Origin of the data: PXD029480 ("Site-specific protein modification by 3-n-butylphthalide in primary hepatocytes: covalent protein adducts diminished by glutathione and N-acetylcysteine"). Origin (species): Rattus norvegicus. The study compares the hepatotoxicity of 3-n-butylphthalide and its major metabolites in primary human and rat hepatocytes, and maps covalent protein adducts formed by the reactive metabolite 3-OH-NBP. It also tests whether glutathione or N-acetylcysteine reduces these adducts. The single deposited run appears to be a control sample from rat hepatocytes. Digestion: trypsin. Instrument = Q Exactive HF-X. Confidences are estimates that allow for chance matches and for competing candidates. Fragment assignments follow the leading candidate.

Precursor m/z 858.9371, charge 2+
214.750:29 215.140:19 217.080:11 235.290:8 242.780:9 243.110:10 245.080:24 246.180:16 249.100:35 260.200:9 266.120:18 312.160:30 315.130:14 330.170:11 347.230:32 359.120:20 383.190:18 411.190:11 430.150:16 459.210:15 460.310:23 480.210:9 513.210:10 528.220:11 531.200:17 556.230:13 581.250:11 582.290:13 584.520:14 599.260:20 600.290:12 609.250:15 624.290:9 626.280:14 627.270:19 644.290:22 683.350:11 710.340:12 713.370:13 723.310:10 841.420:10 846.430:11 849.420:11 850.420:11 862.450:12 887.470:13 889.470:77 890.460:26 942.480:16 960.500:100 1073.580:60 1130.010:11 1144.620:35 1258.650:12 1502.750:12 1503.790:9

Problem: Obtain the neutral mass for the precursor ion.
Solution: 1715.860 Da, the result of (m/z minus 1.00728) times 2.

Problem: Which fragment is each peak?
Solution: 215.140 (b2), 243.110 (internal-AGN), 246.180 (y2), 312.160 (b3-H2O), 315.130 (internal-ENA), 330.170 (b3), 347.230 (y3), 359.120 (internal-DEN), 459.210 (b4), 460.310 (y4), 556.230 (b5-NH3), 626.280 (b6-H2O), 627.270 (b6-NH3), 644.290 (b6), 850.420 (precursor-NH3++), 889.470 (y8), 942.480 (y9-H2O), 960.500 (y9), 1073.580 (y10), 1144.620 (y11), 1258.650 (y12), 1502.750 (y14)

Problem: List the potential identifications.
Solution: LTDENALAGNEELTVK (0.99)